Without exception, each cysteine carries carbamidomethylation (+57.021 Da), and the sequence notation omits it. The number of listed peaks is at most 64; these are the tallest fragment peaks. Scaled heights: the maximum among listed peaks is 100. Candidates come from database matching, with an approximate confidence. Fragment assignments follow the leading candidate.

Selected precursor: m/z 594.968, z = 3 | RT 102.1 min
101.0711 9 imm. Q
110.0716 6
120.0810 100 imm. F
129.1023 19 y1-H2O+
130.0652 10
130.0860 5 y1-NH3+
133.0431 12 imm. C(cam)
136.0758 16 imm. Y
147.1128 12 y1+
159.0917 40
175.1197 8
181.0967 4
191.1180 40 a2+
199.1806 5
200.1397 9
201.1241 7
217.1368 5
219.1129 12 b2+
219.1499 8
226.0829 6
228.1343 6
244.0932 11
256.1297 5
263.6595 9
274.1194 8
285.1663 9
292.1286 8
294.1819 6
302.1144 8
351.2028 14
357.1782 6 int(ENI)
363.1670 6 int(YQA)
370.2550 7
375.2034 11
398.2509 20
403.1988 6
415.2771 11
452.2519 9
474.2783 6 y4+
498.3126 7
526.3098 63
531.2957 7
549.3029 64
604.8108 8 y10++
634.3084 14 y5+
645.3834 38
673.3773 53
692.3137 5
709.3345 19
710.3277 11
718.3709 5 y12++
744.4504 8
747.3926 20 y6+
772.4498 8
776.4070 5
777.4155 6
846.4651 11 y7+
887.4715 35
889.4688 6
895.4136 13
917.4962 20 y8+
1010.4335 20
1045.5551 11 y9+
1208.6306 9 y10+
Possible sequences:
#1 AFENIYQAVLCGNRK: 99%
Formula: C78H123N23O23S
Calculated monoisotopic mass: 1781.8883 Da
Backbone bonds with an ion: 10 of 14
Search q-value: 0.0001
Protein match: Uncharacterized protein (DPMN_097163, A0A9D4LA25)
Residues: 444-458
Measured neutral mass: 1781.882 Da
Probable co-eluting peptide: RQIQFVDWCPTGFK [z=3] - b2+ 285.1663, y2+ 294.1819, y3+ 351.2028, b3+ 398.2509, y4+ 452.2519, b4+ 526.3098, y5+ 549.3029, b5+ 673.3773, y6+ 709.3345, b6+ 772.4498, b7+ 887.4715, y7+ 895.4136, y8+ 1010.4335

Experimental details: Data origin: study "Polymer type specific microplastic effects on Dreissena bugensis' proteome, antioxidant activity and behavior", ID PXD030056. The sample is from Dreissena rostriformis bugensis. Sample conditions: material: digestive gland. Digestion of the proteins employed trypsin. Recorded on Q Exactive HF-X.